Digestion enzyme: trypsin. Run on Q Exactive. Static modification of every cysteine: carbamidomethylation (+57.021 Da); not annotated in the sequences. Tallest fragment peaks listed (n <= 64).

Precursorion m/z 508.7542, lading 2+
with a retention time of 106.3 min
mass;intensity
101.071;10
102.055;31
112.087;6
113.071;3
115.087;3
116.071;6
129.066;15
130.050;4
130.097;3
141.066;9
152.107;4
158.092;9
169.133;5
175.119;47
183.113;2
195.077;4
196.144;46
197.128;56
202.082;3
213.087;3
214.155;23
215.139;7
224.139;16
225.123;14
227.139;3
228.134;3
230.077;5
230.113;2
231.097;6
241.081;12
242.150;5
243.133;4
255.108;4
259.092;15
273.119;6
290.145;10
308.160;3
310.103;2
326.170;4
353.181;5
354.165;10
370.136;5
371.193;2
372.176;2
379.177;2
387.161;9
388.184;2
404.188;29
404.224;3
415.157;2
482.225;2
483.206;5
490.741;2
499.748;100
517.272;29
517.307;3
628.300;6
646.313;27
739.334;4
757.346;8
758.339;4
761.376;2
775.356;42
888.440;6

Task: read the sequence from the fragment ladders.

Converting the precursor at m/z 508.7542 (2+) to neutral mass gives 1015.494 Da.

y series, read from the C-terminus, beginning at water plus a proton (19.018):
y1 175.119: +156.101 = R
y2 290.145: +115.026 = D
y3 404.188: +114.043 = N
y4 517.272: +113.084 = L/I
y5 646.313: +129.041 = E
y6 775.356: +129.043 = E
y7 888.440: +113.084 = L/I
Final y -> MH+: 128.06 = Q

b-ion ladder, read starting at the N-terminus, from a single proton (1.007):
b2 242.150: +241.143 = tentatively L/I + Q, order unknown
b3 371.193: +129.043 = E

The matching peptide is QLEELNDR; 1015.493 Da is its calculated mass. The steps do not tell L from I, so the letters chosen there are not shown by the ladders.

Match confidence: 99%
Annotated peaks: {"a1": 101.07, "imm(E)": 102.06, "imm(R-NH3)": 112.09, "y1-NH3": 158.09, "y1": 175.12, "int(ND-CO)": 202.08, "a2": 214.16, "int(LE-CO)": 215.14, "b2-H2O": 224.14, "b2-NH3": 225.12, "int(LN)": 228.13, "int(ND)": 230.08, "int(EE-CO)": 231.10, "int(EE-H2O)": 241.08, "b2": 242.15, "int(LE)": 243.13, "int(EE)": 259.09, "y2-NH3": 273.12, "y2": 290.15, "b3-H2O": 353.18, "b3-NH3": 354.17, "b3": 371.19, "int(LEE)": 372.18, "y6-H2O 2+": 379.18, "y3-NH3": 387.16, "y6 2+": 388.18, "y3": 404.19, "b4-H2O": 482.23, "b4-NH3": 483.21, "precursor-H2O 2+": 499.75, "y4": 517.27, "y5-H2O": 628.30, "y5": 646.31, "y6-H2O": 757.35, "y6": 775.36, "y7": 888.44}